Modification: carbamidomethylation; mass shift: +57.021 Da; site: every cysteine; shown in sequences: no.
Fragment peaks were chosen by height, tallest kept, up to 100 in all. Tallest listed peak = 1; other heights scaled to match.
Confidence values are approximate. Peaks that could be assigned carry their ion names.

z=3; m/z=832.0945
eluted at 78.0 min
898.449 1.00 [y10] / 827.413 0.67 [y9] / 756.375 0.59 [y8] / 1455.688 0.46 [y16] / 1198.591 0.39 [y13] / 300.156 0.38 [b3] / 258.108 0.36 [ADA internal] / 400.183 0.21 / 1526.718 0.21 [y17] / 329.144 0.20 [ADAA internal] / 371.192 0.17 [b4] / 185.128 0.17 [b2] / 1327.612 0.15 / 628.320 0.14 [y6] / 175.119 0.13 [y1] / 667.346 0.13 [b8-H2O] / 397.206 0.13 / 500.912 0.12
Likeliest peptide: LADAAAATIGLAGAESNVAAGAASTGHR, highly likely
PTMs: none
Elemental formula: C103H172N34O38
Calculated monoisotopic mass: 2493.2572 Da
Precursor mass error: +1.8 ppm
Cleavages seen: 11 of 27

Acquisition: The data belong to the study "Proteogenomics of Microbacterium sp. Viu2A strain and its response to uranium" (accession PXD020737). The analysed material came from Microbacterium sp. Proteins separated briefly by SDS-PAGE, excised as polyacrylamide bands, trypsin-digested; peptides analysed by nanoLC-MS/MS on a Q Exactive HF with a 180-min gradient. Experimental condition: strain: Viu2A. enzyme=trypsin. Spectra from Q Exactive HF.